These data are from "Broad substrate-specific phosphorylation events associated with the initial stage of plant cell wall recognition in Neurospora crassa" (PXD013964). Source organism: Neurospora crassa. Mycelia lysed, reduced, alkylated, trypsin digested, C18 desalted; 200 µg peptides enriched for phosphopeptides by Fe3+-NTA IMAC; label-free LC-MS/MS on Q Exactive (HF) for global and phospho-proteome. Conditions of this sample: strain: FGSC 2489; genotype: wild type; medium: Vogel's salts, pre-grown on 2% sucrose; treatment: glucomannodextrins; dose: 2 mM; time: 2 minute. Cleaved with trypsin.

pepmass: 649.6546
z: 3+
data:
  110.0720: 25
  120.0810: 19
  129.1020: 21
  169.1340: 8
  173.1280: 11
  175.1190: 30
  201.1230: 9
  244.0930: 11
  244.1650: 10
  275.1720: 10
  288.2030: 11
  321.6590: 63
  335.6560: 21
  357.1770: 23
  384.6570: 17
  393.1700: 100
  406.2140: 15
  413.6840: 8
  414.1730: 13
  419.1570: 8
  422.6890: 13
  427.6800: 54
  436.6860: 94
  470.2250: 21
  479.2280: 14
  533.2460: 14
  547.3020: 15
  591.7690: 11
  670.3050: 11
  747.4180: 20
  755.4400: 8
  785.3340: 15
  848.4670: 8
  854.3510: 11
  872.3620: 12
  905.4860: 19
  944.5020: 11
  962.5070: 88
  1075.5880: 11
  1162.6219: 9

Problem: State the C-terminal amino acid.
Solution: R, that is, arginine.

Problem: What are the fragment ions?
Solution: 175.1190 [y1 +R]; 288.2030 [y2 +I]; 547.3020 [y4 +C[Carbamidomethyl]V]; 747.4180 [y6 +VT]; 848.4670 [y7 +T]; 905.4860 [y8 +G]; 962.5070 [y9 +G]; 1075.5880 [y10 +I]; 1162.6219 [y11 +S]; 533.2460 [b4]; 670.3050 [b5 +H]; 335.6560 [b5^2+]; 785.3340 [b6 +D]; 393.1700 [b6^2+]; 872.3620 [b7 +S]; 436.6860 [b7^2+]; 944.5020 [y9-H2O]; 384.6570 [b6-NH3^2+]; 854.3510 [b7-H2O]; 427.6800 [b7-H2O^2+]; 591.7690 [b11-H2O^2+]; 173.1280 [int. SI-CO]; 201.1230 [int. SI]; 110.0720 [imm H]; 120.0810 [imm F]

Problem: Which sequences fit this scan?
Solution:
  FRDNHDSIGGTVTC[Carbamidomethyl]VIR: confident

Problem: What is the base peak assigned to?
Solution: Assignment for m/z 393.1700: b6^2+, i.e. the first 6 residues (FRDNHD), charge 2+.

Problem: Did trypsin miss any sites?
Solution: After R2; 1 in total.

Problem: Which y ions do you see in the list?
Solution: y1, y2, y4, y6, y7, y8, y9, y10 and y11.

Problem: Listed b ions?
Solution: b4, b5, b6 and b7.